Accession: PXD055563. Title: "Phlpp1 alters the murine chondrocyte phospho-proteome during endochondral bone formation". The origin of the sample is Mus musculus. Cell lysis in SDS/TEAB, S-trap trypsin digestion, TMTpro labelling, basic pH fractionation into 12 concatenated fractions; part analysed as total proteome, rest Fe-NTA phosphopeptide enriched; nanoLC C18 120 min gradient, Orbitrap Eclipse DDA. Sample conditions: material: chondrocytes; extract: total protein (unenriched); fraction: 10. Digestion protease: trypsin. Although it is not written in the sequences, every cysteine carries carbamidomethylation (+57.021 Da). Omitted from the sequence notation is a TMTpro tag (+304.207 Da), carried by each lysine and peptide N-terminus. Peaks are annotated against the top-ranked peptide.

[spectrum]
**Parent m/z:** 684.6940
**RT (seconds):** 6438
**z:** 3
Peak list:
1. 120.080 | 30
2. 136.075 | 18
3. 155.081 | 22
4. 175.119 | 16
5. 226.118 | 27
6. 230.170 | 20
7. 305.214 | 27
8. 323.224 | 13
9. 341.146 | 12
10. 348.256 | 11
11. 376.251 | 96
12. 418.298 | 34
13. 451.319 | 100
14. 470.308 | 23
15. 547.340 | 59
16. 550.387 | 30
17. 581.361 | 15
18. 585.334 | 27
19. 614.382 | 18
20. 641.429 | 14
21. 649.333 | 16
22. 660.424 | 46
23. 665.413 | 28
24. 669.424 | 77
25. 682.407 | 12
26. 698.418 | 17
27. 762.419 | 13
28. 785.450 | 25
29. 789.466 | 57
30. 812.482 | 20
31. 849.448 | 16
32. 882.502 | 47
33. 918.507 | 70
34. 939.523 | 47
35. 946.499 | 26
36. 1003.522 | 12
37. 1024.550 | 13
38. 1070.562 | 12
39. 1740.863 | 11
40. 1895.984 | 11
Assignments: 175.119 y1, 305.214 tag ion, 418.298 b1, 470.308 y4-CH4SO, 547.340 b2, 585.334 y5-CH4SO, 649.333 y5, 660.424 b3, 698.418 y6-CH4SO, 762.419 y6, 785.450 y7-CH4SO, 789.466 b4, 849.448 y7, 882.502 y8-CH4SO, 918.507 b5, 939.523 y9-CH4SO, 946.499 y8, 1003.522 y9, 1070.562 y10-CH4SO
Peptide: IELEEMGPSLDLVM[Oxidation]R
Probability correct: 0.99
Chemical formula: C82[13C]7H151N19[15N]2O29S2; Backbone bonds with an ion: 11 of 14; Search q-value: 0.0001; Order not fixed by the main ion series: D11-M14